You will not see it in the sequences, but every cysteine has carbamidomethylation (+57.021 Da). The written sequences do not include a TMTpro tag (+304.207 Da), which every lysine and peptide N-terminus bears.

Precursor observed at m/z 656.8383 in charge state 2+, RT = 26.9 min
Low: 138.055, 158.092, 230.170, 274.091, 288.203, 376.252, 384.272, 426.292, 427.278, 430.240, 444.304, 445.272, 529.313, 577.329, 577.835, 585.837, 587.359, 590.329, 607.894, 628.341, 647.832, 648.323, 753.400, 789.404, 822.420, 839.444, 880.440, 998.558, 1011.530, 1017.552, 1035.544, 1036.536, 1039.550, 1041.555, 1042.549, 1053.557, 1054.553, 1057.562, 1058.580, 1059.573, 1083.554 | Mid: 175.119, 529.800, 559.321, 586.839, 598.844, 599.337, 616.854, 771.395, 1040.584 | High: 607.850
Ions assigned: 607.850 -> precursor-H3PO4++ | 175.119 -> y1 | 771.395 -> b5-H3PO4 | 559.321 -> y4 | 1040.584 -> b7-H3PO4 | 444.304 -> y3 | 426.292 -> y3-H2O | 445.272 -> b2-H3PO4 | 376.252 -> b1 | 647.832 -> precursor-H2O++ | 427.278 -> y3-NH3 | 839.444 -> y7-H3PO4 | 158.092 -> y1-NH3 | 753.400 -> y6-NH3 | 648.323 -> precursor-NH3++
Leading candidate: AS[Phospho]NPDLRR
Confidence in the match: confident
Matched intensity: 57%; Bonds covered: 4 of 7; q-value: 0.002

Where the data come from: The specimen is from Homo sapiens. SDS lysis, reduction/alkylation, methanol/chloroform precipitation, Lys-C/trypsin digestion, Fe-NTA phosphopeptide enrichment, TMTpro 18plex labelling, high-pH reversed-phase fractionation into 24 fractions, LC-MS/MS on Orbitrap Ascend. The sample: run type: fraction series; extract: Fe-NTA phosphopeptide enrichment; fraction: 9. The proteins underwent trypsin digestion. The instrument was Orbitrap Ascend, and the fragmentation method was HCD.